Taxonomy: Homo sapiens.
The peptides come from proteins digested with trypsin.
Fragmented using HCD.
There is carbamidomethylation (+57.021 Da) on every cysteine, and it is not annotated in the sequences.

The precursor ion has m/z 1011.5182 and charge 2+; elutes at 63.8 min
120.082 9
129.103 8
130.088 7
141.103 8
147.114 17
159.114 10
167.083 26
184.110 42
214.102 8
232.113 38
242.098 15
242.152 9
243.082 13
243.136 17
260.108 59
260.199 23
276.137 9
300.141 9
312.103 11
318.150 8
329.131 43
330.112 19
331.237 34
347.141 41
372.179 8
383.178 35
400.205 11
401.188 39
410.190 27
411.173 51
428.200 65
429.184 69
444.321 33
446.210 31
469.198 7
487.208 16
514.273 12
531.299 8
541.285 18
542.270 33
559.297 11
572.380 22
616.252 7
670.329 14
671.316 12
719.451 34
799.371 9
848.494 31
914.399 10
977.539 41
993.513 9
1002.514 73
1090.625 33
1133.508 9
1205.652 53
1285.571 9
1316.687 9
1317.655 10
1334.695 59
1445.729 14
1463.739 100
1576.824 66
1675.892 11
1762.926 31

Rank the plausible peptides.
1. QMSVIEEDLEEFQLALK (near certain)

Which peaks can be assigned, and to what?
y12 1463.739
prec-H2O++ 1002.514
b4-NH3 429.184
y13 1576.824
b4-H2O 428.200
b2 260.108
y11 1334.695
y10 1205.652
b3-H2O 329.131
y8 977.539
b3 347.141
a2 232.113
y3 331.237
y6 719.451
y4 444.321
y9 1090.625
b5-NH3 542.270
y15 1762.926
y7 848.494
b4 446.210
y2 260.199
y5 572.380
b3-NH3 330.112
b5-H2O 541.285
int. IE 243.136
y1 147.114
int. IEED 487.208
b2-H2O 242.098
b6-H2O 670.329
y12-H2O 1445.729
b2-NH3 243.082
b6-NH3 671.316
b5 559.297
y14 1675.892
b8-H2O 914.399
int. MSV-H2O 300.141
int. FQ 276.137
Imm-F 120.082
int. QL 242.152
b7-H2O 799.371
y11-H2O 1316.687
b11-H2O 1285.571
int. MSV 318.150
int. IEE 372.179
a5 531.299
y1-H2O 129.103
y1-NH3 130.088